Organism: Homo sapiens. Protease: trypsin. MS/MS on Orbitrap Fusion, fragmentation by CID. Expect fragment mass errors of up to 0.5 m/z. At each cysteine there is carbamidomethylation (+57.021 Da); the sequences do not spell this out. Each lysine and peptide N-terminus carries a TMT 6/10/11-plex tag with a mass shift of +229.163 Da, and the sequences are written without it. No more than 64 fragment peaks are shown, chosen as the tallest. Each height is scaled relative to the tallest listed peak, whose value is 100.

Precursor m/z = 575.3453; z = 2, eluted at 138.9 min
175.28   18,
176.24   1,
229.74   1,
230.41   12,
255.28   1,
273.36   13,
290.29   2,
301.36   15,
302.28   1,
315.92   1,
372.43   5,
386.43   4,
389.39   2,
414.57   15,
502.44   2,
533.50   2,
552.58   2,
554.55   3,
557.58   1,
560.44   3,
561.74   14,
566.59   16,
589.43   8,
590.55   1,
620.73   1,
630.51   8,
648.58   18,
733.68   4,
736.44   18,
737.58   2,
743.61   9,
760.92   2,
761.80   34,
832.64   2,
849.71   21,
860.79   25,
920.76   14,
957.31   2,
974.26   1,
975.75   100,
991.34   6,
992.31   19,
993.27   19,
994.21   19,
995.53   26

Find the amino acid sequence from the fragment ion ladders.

With a charge of 2+, the precursor at m/z 575.3453 amounts to 1148.676 Da as a neutral molecule.

y series, C-terminal residue first, counted from water plus a proton (19.018):
y1 175.28: +156.26 = R
y2 290.29: +115.01 = D
y3 389.39: +99.10 = V
y4 502.44: +113.05 = L/I
y5 589.43: +86.99 = S
y6 736.44: +147.01 = F
y7 849.71: +113.27 = L/I
Subtract the last y ion from the whole peptide (MH+): 299.97 = A with the terminal +229.16

The b series goes from the N-terminus, and its starting value is a proton (1.007):
b1 301.36: +300.35 = A with the terminal +229.16
b2 414.57: +113.21 = L/I
b3 561.74: +147.17 = F
b4 648.58: +86.84 = S
b5 761.80: +113.22 = L/I
b6 860.79: +98.99 = V
b7 975.75: +114.96 = D
From the final b ion to the full peptide (MH+, water subtracted): 155.92 = R

The peptide ALFSLVDR is the match, with a theoretical mass of 1148.676 Da. The masses do not tell L from I, so that choice is not read from the ladders.

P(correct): 99%
Assigned peaks: 175.28: y1, 273.36: a1, 290.29: y2, 301.36: b1, 372.43: y3-NH3, 386.43: a2, 389.39: y3, 414.57: b2, 502.44: y4, 533.50: a3, 561.74: b3, 566.59: precursor-H2O^2, 589.43: y5, 590.55: y5 13C, 630.51: b4-H2O, 648.58: b4, 733.68: a5, 736.44: y6, 737.58: y6 13C, 743.61: b5-H2O, 761.80: b5, 849.71: y7, 860.79: b6, 975.75: b7